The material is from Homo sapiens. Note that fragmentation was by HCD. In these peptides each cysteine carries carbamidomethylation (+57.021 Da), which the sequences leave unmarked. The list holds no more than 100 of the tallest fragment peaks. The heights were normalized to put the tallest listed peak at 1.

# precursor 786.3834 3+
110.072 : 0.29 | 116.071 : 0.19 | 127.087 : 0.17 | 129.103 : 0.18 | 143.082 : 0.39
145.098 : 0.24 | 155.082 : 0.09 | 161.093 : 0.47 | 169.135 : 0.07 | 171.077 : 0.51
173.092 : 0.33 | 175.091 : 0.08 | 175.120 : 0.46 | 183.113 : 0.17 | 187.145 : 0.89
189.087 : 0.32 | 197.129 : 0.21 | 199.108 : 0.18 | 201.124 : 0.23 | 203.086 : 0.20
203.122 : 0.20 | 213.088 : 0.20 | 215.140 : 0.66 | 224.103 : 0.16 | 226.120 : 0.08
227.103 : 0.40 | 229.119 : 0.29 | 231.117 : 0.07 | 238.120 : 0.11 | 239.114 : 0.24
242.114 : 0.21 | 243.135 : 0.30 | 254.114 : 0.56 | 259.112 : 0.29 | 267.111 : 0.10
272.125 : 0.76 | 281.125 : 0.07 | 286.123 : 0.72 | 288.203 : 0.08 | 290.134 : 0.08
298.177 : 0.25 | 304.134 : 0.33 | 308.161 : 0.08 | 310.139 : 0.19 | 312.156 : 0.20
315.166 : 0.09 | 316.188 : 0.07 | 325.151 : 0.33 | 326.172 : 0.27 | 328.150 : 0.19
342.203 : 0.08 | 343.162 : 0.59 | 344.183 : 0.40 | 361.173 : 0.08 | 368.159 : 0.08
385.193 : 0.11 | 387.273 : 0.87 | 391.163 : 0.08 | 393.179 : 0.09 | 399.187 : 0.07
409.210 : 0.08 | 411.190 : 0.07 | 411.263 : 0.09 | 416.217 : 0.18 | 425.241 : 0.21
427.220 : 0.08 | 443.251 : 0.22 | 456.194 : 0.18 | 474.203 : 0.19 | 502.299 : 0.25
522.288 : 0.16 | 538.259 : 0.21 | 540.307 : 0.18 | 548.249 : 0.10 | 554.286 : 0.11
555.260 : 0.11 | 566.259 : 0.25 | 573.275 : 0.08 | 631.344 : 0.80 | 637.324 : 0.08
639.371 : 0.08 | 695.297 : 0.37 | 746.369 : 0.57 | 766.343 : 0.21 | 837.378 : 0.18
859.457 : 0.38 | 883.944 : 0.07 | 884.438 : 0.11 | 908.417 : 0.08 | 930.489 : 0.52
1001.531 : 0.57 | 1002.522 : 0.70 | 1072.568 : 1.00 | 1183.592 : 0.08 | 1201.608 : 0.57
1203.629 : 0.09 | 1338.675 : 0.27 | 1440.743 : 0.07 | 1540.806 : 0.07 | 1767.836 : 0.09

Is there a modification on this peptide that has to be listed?
No, there is none to report.

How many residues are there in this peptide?
A total of 22 residues.

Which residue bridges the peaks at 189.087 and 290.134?
A residue mass of 101.048, that of threonine (T), matches the observed gap of 101.047.

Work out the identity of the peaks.
175.120 (y1 +R), 288.203 (y2 +L), 387.273 (y3 +V), 502.299 (y4 +D), 631.344 (y5 +E), 746.369 (y6 +D), 859.457 (y7 +I), 930.489 (y8 +A), 1001.531 (y9 +A), 1072.568 (y10 +A), 1201.608 (y11 +E), 1338.675 (y12 +H), 883.944 (y16^2), 189.087 (b2 +TS), 290.134 (b3 +T), 361.173 (b4 +A), 1183.592 (y11-H2O), 171.077 (b2-H2O), 272.125 (b3-H2O), 343.162 (b4-H2O), 474.203 (b5-H2O), 573.275 (b6-H2O), 161.093 (a2), 143.082 (internal AA), 145.098 (internal TA-CO), 155.082 (internal TA-H2O), 169.135 (internal VP-CO), 173.092 (internal TA), 175.091 (internal AM-CO), 197.129 (internal VP), 199.108 (internal PE-CO), 201.124 (internal ID-CO), 203.086 (internal AM), 203.122 (internal MV-CO), 227.103 (internal PE), 229.119 (internal ID), 231.117 (internal MV), 239.114 (internal TH), 267.111 (internal HE), 286.123 (internal TAM-H2O), 304.134 (internal TAM), 308.161 (internal VPE-H2O), 310.139 (internal PET-H2O), 326.172 (internal VPE), 328.150 (internal PET), 368.159 (internal THE), 391.163 (internal STAM), 427.220 (internal VPET), 566.259 (internal PETTH), 695.297 (internal PETTHE), 110.072 (Imm-H), 884.438 (y16^2 M+1)

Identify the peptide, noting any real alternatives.
TSTAMVPETTHEAAAIDEDVLR [very strong, 99%]